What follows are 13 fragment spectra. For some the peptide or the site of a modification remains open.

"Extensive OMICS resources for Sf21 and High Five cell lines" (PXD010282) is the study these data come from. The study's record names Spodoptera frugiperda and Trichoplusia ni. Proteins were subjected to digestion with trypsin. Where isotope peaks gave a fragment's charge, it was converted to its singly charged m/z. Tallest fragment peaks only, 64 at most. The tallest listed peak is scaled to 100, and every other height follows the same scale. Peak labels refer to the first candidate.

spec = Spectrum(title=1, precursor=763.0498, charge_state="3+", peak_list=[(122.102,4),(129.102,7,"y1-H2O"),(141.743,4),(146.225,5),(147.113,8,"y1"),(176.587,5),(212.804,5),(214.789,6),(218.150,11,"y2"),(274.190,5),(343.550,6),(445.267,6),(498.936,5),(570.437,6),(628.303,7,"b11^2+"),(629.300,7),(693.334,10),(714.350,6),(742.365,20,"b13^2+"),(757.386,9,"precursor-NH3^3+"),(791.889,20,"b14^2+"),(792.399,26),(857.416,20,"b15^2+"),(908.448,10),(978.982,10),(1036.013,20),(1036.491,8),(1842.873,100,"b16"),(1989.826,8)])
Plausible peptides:
  ERDVAQLRGDDEVVMELNAK (confidence 90%)
Calculated mass: 2286.1274 Da | Observed mass: 2286.128 Da | Stretches of unproven order: E1-D11, E12-V13, L17-N18

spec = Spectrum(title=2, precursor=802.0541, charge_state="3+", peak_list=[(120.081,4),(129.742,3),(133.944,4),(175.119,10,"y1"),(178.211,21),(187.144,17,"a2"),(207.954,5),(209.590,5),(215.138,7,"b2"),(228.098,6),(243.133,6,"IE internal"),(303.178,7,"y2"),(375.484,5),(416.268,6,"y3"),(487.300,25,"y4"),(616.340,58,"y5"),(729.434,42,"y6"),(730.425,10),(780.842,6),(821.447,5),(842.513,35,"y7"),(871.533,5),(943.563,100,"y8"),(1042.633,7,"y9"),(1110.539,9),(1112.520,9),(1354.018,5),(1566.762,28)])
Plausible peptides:
  LTGPC[Carbamidomethyl]GMTEDGNEVTLIEAIQR (confidence 45%)
  LTGPC[Carbamidomethyl]GMTEDGNEVTLLEAIQR (confidence 45%)
Observed mass: 2403.140 Da

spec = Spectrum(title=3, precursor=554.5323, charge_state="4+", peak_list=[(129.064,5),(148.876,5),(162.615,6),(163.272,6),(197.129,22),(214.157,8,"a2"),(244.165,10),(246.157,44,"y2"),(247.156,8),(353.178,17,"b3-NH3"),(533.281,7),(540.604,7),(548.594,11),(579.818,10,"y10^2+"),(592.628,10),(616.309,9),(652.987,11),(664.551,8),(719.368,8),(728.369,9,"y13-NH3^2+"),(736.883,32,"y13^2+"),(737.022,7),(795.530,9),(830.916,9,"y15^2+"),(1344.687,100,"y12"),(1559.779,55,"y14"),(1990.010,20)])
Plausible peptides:
  QLQANTSQGEESKRPSLDAR (confidence 90%)
Calculated mass: 2214.0989 Da | Observed mass: 2214.100 Da | Stretches of unproven order: Q1-N5, G9-E10, E11-D18, A19-R20

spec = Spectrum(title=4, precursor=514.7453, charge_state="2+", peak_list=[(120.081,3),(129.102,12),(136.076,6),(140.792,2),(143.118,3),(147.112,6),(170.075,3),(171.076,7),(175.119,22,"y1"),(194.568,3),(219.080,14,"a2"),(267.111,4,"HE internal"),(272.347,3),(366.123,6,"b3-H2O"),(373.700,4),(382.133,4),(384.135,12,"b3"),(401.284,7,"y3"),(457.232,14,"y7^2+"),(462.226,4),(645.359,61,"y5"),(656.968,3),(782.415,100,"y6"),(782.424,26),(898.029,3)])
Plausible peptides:
  DMHEDLLR (confidence 99%)
Calculated mass: 1027.4757 Da | Observed mass: 1027.476 Da | Stretches of unproven order: E4-D5

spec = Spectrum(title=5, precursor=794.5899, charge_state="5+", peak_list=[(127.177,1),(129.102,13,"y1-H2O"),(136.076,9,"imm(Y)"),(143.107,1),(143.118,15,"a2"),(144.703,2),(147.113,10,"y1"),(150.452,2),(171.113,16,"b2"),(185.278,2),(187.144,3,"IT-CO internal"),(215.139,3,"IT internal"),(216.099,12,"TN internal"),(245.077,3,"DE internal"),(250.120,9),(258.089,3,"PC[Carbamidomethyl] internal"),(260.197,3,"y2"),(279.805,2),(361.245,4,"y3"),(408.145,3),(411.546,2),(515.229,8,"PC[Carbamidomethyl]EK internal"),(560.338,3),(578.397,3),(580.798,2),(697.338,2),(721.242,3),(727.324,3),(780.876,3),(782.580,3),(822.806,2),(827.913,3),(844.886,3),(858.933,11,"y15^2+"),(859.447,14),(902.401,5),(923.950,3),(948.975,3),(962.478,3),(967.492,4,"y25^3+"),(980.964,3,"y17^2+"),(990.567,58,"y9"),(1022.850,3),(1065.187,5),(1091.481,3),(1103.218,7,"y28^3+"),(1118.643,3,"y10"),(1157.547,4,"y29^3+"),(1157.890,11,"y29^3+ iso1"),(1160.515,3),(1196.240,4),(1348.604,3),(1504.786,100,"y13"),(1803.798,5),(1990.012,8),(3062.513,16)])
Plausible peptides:
  IGITNYDEYGLVREEQKDEPDPC[Carbamidomethyl]EKPNFGTLTLK (confidence 90%)
Calculated mass: 3967.9150 Da | Observed mass: 3967.913 Da | Stretches of unproven order: I1-G2, I3-N5, D7-Y9, G10-K17, D18-E19, P20-D21, P22-E24, P26-L31

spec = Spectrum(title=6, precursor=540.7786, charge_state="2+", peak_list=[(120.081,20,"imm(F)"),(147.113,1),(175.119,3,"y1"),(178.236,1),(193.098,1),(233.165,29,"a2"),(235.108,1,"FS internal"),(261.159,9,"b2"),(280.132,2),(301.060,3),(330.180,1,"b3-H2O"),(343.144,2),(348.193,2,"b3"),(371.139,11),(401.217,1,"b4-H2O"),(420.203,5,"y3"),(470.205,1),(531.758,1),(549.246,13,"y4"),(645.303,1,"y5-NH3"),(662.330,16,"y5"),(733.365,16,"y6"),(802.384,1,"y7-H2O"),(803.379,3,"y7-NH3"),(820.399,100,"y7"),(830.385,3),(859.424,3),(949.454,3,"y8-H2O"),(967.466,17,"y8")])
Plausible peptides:
  LFSALENMR (confidence 99%)
Calculated mass: 1079.5434 Da | Observed mass: 1079.543 Da | Stretches of unproven order: N7-M8

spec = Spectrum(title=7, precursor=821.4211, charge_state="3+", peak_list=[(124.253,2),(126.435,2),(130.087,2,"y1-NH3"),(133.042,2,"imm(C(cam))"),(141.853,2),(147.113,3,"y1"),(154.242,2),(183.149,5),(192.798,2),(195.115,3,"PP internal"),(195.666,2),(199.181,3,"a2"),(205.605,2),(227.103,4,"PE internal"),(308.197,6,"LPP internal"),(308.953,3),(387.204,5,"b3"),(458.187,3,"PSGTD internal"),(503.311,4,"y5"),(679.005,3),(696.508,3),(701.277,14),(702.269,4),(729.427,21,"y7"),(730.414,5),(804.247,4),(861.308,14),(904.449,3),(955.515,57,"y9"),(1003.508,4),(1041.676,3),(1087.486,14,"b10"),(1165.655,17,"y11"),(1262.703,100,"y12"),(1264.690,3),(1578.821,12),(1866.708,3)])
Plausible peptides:
  LIC[Carbamidomethyl]PSGTDQDLPPLPEPEGSVLK (confidence 90%)
Calculated mass: 2461.2410 Da | Observed mass: 2461.241 Da | Stretches of unproven order: L1-C3, P4-D10, P13-L14, P15-E16, P17-E18, G19-L22

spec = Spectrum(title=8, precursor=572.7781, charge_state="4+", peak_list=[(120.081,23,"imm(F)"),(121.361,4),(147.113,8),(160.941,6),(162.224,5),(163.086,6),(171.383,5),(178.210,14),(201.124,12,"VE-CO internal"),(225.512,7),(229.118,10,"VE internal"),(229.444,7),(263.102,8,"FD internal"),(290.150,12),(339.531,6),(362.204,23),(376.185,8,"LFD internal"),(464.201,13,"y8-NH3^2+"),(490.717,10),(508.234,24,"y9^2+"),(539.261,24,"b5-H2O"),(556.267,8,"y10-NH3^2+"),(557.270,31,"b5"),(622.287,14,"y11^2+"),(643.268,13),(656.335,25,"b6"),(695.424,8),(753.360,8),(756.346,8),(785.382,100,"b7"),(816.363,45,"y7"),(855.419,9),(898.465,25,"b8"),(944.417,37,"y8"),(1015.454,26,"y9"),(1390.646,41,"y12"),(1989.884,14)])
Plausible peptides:
  RDPTSVELFDLAQSNSEHSR (confidence 90%)
Calculated mass: 2287.0829 Da | Observed mass: 2287.083 Da | Stretches of unproven order: R1-S5, D10-L11, S14-R20

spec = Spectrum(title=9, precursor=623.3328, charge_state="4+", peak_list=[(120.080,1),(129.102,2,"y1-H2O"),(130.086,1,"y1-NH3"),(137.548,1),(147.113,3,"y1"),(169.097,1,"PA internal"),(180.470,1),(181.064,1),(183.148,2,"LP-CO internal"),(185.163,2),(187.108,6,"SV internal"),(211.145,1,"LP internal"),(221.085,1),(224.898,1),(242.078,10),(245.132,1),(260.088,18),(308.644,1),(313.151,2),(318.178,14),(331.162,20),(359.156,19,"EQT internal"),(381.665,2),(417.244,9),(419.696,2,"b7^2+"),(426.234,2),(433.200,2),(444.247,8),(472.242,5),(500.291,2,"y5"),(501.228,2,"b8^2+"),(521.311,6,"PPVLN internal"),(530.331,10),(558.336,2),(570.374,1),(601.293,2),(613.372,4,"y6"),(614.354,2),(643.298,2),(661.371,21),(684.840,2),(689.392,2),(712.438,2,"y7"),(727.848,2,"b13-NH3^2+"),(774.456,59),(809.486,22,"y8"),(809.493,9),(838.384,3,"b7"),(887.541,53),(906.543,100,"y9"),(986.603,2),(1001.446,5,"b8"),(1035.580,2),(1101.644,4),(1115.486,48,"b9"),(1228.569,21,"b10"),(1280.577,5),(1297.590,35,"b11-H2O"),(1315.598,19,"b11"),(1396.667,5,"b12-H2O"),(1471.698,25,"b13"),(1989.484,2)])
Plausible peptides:
  DRHEQTAYNLSVGLPPVLNPAAK (confidence 99%)
Calculated mass: 2489.3027 Da | Observed mass: 2489.302 Da | Stretches of unproven order: D1-A7, V12-G13, N19-A22

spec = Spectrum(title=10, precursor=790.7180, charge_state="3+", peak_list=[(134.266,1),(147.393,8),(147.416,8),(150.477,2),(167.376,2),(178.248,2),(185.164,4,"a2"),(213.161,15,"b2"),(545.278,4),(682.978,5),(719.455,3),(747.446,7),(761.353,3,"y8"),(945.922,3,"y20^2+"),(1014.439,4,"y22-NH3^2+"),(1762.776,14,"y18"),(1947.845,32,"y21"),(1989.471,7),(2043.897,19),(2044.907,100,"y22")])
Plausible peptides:
  IVIPGGAGGSGSRNEQEGEGGTGQR (confidence 90%)
Calculated mass: 2369.1320 Da | Observed mass: 2369.132 Da | Stretches of unproven order: I1-V2, G6-A7, G8-E17, G18-R25

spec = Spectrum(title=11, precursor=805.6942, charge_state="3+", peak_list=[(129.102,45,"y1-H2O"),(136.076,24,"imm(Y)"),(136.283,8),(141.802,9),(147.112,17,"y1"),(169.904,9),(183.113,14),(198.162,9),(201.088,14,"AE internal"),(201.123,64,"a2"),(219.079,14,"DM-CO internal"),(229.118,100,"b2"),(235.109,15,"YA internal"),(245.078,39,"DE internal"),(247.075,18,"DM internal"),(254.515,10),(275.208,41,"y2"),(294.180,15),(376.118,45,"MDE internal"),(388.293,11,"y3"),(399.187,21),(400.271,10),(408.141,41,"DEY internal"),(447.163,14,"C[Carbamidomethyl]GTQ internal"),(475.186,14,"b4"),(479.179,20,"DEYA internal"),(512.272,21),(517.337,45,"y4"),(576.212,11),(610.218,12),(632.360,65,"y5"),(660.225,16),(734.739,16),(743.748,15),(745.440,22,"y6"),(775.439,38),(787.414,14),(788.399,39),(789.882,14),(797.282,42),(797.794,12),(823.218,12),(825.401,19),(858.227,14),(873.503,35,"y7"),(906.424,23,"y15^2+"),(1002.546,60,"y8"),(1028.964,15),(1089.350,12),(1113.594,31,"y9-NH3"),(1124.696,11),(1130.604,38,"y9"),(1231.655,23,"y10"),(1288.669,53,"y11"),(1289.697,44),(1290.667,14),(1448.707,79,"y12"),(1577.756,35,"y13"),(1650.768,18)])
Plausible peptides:
  LDMDEYAEC[Carbamidomethyl]GTQEQIDEIKK (confidence 99%)
Calculated mass: 2414.0618 Da | Observed mass: 2414.061 Da | Stretches of unproven order: L1-D2, M3-D4, Y6-A7

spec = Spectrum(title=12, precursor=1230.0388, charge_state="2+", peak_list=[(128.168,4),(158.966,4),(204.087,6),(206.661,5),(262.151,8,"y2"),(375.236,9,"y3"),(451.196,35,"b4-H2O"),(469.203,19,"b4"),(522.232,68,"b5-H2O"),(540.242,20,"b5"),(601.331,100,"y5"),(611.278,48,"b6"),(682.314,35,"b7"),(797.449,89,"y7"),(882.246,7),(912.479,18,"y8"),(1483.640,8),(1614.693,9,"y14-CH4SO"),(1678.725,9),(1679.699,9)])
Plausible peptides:
  [Gln->pyro-Glu]-QQQTAAAVMDM[Oxidation]DEEDPVPEISR (confidence 85%)
Calculated mass: 2458.0628 Da | Observed mass: 2458.063 Da | Stretches of unproven order: Q1-T4, V8-E14, P16-V17, P18-E19, S21-R22

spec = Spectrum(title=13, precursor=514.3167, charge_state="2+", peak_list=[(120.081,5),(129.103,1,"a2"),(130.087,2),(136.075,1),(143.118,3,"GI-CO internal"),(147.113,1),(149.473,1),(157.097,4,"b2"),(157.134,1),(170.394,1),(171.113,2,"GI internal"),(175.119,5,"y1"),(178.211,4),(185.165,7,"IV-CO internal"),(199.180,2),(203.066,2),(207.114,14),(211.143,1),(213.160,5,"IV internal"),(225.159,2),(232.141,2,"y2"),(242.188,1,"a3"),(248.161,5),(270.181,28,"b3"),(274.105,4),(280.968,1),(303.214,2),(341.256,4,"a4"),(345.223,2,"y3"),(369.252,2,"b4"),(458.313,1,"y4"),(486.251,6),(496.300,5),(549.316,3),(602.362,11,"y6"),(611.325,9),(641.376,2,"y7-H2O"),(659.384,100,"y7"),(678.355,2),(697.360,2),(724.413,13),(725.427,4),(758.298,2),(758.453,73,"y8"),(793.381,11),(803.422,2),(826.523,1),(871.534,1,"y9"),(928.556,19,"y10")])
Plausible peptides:
  VGIVGSGLIGR (confidence 99%)
Calculated mass: 1026.6186 Da | Observed mass: 1026.619 Da | Stretches of unproven order: S6-G7